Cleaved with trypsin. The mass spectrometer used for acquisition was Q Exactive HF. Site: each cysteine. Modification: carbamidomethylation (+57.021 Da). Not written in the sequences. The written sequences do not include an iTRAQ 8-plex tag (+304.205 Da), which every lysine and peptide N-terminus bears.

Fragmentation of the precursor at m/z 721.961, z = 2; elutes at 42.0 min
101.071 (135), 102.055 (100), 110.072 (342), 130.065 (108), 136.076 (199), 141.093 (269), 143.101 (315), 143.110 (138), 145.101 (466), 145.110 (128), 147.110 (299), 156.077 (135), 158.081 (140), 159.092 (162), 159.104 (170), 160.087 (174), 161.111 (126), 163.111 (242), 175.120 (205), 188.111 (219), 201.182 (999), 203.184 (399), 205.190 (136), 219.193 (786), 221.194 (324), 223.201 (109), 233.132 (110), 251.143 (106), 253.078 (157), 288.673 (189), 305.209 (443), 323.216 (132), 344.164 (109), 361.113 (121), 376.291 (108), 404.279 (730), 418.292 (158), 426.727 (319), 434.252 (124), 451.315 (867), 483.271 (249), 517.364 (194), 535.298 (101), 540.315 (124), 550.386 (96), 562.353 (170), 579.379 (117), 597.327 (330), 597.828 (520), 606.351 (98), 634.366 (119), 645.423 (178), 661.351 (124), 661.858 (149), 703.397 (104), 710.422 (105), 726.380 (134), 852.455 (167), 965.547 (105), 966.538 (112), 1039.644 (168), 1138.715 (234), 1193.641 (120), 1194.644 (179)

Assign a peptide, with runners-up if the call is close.
VIQFTVK
Est. probability: 95%
Close rivals: none in contention

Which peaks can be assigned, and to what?
y1 = 451.315; y2 = 550.386; y6 = 1039.644; b1 = 404.279; b2 = 517.364; b3 = 645.423; Imm-Q = 101.071

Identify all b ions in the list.
b1, b2 and b3.

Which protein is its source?
Calreticulin (C7M84_018666, A0A3R7PYG5), residues 90 to 96 (other genes whose proteins hold it: 1).

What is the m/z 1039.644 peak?
For m/z 1039.644, the assignment is y6: the last 6 residues (IQFTVK), charge 1+.